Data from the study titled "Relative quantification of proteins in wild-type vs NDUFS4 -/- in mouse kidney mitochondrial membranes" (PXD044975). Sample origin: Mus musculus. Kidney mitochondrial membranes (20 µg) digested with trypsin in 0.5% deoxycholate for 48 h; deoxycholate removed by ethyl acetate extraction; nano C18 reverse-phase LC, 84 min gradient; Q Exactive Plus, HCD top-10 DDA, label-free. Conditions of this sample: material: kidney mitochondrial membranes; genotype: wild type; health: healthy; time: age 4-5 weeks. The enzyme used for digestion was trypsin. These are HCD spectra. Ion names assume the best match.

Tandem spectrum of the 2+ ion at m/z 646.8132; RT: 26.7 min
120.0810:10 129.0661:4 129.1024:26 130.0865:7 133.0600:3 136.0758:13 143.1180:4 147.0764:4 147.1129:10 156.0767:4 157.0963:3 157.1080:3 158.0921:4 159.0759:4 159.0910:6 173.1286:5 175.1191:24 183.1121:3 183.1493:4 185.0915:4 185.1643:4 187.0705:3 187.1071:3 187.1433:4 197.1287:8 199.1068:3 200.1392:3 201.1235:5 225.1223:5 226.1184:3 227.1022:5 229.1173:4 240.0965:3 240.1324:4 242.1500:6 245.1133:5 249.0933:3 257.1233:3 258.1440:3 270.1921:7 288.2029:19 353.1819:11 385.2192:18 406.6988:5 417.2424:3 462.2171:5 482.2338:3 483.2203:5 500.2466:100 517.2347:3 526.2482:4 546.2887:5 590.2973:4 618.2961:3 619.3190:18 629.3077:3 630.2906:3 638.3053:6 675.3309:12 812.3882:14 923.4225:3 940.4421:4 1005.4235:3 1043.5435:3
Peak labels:
y_1-H2O 157.1080
y_1-NH3 158.0921
y_1 175.1191
a_2 197.1287
b_2 225.1223
y_2-H2O 270.1921
y_2 288.2029
b_3 353.1819
y_6++ 406.6988
y_3 417.2424
y_7-NH3++ 462.2171
y_8-NH3++ 526.2482
y_4 546.2887
b_5 618.2961
parent-NH3++ 638.3053
y_5 675.3309
y_6 812.3882
y_7-NH3 923.4225
y_7 940.4421
b_8 1005.4235
Peptide call: (-17.03)-QLQQHEEELR
Estimated confidence: 99%
Other candidates: none in contention
Molecular formula: C54H85N17O20
Theoretical neutral mass: 1291.6157 Da
Matched intensity: 30%
Bonds covered: 8 of 9
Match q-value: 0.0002
Protein match: Small ribosomal subunit protein mS31 (Mrps31, Q61733)
Taxon: Mus musculus